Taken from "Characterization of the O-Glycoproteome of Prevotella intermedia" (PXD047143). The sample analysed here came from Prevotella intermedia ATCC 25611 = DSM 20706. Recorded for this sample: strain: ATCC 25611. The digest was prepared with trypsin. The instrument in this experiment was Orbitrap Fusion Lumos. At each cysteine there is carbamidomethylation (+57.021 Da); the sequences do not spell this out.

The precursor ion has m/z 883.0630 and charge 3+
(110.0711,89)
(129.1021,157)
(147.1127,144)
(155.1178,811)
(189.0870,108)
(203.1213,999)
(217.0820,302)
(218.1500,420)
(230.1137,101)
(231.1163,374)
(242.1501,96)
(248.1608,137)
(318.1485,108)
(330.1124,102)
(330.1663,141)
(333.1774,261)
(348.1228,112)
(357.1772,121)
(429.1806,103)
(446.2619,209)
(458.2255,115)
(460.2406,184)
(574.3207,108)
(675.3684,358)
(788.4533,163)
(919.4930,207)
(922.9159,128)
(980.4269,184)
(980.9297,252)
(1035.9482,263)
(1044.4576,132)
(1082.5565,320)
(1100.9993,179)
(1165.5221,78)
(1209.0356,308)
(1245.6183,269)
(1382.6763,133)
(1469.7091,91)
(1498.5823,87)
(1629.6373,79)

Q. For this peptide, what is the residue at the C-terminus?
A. The residue is lysine (K).

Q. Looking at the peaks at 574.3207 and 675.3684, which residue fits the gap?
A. A difference of 101.0477 is observed; it matches threonine (T), residue mass 101.0477.

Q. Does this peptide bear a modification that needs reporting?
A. No, none to report.

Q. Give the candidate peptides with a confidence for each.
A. VMSELQDMDESHYYMITQLDAK, very strong, 99%

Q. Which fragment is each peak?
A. 147.1127 y1 | 218.1500 y2 | 333.1774 y3 | 446.2619 y4 | 574.3207 y5 | 675.3684 y6 | 788.4533 y7 | 919.4930 y8 | 1082.5565 y9 | 1245.6183 y10 | 1382.6763 y11 | 1469.7091 y12 | 922.9159 y15(2+) | 980.4269 y16(2+) | 1044.4576 y17(2+) | 1100.9993 y18(2+) | 1165.5221 y19(2+) | 1209.0356 y20(2+) | 231.1163 b2 | 318.1485 b3 | 129.1021 y1-H2O | 1035.9482 y17-NH3(2+) | 429.1806 b4-H2O | 203.1213 a2 | 189.0870 internal-SE-CO | 217.0820 internal-SE | 230.1137 internal-TQ | 242.1501 internal-LQ | 330.1124 internal-MSE-H2O | 330.1663 internal-SEL | 348.1228 internal-MSE | 357.1772 internal-LQD | 458.2255 internal-SELQ | 110.0711 H immonium | 980.9297 y16(2+) M+1

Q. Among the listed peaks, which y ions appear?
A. y1, y2, y3, y4, y5, y6, y7, y8, y9, y10, y11, y12, y15, y16, y17, y18, y19 and y20.

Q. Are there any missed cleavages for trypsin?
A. Count: 0.

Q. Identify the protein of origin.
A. Biopolymer transport protein ExbD/TolR (CLI71_07615, A0A0H5B023), residues 186 to 207 (shared; other genes: 1).